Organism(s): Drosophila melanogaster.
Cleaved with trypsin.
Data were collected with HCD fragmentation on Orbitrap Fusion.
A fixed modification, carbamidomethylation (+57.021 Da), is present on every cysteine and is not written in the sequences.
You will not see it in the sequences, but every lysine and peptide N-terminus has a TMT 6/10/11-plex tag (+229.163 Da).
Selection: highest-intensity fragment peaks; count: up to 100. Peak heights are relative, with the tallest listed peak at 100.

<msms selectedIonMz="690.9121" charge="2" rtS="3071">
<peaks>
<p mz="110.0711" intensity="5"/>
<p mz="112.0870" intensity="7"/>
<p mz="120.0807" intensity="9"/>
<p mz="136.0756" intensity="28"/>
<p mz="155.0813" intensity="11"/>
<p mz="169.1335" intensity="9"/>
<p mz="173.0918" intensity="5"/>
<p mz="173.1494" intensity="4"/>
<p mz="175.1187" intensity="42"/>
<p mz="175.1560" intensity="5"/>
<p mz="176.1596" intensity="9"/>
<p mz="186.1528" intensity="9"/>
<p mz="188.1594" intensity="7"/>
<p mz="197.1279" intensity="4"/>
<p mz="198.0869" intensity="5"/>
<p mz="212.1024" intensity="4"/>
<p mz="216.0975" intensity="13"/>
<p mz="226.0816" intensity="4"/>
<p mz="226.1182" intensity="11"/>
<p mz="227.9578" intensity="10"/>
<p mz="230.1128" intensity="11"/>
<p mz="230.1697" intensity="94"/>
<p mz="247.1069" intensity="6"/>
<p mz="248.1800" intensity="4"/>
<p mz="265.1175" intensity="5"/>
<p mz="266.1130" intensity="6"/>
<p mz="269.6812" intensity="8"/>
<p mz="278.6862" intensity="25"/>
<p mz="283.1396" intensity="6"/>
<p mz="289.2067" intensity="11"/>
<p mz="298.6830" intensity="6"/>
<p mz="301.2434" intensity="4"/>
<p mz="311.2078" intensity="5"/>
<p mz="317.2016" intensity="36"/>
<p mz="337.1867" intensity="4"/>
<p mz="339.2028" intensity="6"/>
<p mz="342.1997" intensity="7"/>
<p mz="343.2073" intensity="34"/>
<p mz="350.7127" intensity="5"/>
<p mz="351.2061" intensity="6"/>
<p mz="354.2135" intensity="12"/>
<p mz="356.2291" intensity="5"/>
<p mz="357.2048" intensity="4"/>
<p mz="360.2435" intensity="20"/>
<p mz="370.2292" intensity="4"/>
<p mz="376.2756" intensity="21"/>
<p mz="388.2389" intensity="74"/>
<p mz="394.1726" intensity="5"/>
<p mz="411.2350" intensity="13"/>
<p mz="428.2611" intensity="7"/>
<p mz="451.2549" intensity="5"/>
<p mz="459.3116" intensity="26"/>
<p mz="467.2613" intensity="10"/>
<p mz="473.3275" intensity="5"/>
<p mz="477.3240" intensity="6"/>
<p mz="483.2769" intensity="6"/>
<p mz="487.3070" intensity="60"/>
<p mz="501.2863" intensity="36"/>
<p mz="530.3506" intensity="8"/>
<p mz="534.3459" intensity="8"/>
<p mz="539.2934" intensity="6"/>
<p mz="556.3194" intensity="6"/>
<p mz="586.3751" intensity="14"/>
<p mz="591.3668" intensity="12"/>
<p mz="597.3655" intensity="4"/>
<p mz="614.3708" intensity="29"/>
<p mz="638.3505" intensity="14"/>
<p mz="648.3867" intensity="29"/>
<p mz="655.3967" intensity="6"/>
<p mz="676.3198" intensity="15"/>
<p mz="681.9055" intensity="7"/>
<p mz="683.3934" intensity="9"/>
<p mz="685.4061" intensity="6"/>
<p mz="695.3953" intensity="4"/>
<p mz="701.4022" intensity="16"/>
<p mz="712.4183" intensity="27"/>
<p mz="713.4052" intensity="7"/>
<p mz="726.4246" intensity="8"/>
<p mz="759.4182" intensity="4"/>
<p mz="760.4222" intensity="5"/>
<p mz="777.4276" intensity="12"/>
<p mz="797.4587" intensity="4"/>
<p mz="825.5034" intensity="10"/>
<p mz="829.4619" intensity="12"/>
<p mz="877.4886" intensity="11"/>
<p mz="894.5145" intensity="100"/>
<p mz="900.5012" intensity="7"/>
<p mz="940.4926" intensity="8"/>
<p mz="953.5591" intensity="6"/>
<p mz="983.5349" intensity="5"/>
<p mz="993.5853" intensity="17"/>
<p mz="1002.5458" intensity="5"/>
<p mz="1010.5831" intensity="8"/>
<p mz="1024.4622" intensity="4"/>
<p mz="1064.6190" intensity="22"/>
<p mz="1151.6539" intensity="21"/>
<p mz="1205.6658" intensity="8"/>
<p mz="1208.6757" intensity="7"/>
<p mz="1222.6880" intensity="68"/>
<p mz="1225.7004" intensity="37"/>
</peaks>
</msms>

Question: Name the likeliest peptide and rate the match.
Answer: SAVPAGLQGPVR, confident, 99%

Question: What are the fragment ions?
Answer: 894.5145 (y9); 230.1697 (tag ion); 388.2389 (b2); 487.3070 (b3); 175.1187 (y1); 317.2016 (b1); 712.4183 (b6); 459.3116 (a3); 1064.6190 (y11); 360.2435 (a2); 993.5853 (y10); 411.2350 (y4-NH3); 354.2135 (y3-NH3); 226.1182 (internal PAG); 877.4886 (y9-NH3); 289.2067 (a1); 825.5034 (b7); 467.2613 (internal PAGLQ); 1010.5831 (b9); 726.4246 (y7); 681.9055 (prec-H2O^2+); 428.2611 (y4); 112.0870 (R-NH3 immonium); 953.5591 (b8); 339.2028 (internal AVPA); 556.3194 (y5); 283.1396 (internal QGP); 655.3967 (b5); 539.2934 (y5-NH3); 797.4587 (y8); 370.2292 (b2-H2O)

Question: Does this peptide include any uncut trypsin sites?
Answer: It has none.

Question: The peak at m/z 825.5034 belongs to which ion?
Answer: Peak at m/z 825.5034, assigned b7: the first 7 residues (SAVPAGL), charge 1+.